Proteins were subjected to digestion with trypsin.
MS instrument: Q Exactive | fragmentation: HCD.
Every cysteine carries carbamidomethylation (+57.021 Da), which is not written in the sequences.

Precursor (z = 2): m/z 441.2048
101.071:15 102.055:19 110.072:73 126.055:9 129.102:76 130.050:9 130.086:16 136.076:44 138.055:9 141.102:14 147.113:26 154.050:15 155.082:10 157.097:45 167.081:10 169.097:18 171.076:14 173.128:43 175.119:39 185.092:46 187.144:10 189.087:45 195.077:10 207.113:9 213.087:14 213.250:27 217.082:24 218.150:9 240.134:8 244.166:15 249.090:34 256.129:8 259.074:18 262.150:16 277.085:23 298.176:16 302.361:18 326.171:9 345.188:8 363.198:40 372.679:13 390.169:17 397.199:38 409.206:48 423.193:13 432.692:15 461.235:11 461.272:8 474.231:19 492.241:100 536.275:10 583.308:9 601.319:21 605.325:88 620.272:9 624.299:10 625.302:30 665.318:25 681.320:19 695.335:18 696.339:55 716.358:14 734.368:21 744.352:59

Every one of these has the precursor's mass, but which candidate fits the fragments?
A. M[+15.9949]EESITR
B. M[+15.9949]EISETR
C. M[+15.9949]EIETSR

C (M[+15.9949]EIETSR). Matching the b and y ions to the spectrum gives 4 for A, 6 for B and 8 for C.

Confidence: 99%
Peak annotations: 102.055 [imm. E]; 175.119 [y1]; 213.087 [b2-CH4SO]; 249.090 [a2]; 259.074 [b2-H2O]; 262.150 [y2]; 277.085 [b2]; 326.171 [b3-CH4SO]; 345.188 [y3-H2O]; 363.198 [y3]; 390.169 [b3]; 409.206 [precursor-CH4SO^2]; 432.692 [precursor-NH3^2]; 474.231 [y4-H2O]; 492.241 [y4]; 605.325 [y5]; 716.358 [y6-H2O]; 734.368 [y6]